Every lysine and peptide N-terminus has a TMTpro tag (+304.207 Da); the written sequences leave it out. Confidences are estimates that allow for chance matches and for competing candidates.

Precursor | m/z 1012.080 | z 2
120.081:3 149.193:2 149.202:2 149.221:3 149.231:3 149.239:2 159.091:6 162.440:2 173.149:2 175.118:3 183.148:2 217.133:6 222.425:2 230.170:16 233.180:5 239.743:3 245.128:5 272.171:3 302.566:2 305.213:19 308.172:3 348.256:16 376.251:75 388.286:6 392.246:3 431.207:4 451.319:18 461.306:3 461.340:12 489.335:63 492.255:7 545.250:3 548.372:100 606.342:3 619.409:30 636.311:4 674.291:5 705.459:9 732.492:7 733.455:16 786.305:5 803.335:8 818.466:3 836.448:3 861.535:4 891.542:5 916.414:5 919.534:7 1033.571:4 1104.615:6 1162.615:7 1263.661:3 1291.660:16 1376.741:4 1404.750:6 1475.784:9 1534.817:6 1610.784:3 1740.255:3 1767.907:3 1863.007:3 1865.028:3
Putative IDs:
1. ALPFWNEEIAPK (firm, 99%)
PTMs: only the fixed ones
Chemical formula: C84[13C]14H149N17[15N]4O24
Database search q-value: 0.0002
From protein: Phosphoglycerate mutase 2 (Pgam2, O70250)
Location: 163-174
Taxon: Mus musculus
Measured neutral mass: 2022.145 Da
Order not fixed by the main ion series: P3-F4
Matched peaks: {"120.08": "imm. F", "159.09": "imm. W", "217.13": "int(PF-28)", "245.13": "int(PF)", "305.21": "whole tag", "348.26": "a1", "376.25": "b1", "431.21": "int(PFW)", "451.32": "y1", "461.34": "a2", "489.34": "b2", "545.25": "int(PFWN)", "548.37": "y2", "619.41": "y3", "674.29": "int(PFWNE)", "705.46": "a4", "732.49": "y4", "733.46": "b4", "803.34": "int(PFWNEE)", "861.54": "y5", "891.54": "a5", "919.53": "b5", "1033.57": "b6", "1104.62": "y7", "1162.62": "b7", "1263.66": "a8", "1291.66": "b8", "1376.74": "a9", "1404.75": "b9", "1475.78": "b10", "1534.82": "y10"}

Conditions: The biological material was derived from Mus musculus. Conditions of this sample: strain: C57BL/6J; genotype: wild type; mixed in run: ages 6, 15, 24 and 30 months. The peptides come from proteins digested with trypsin. Tandem mass spectra were obtained on Orbitrap Fusion Lumos.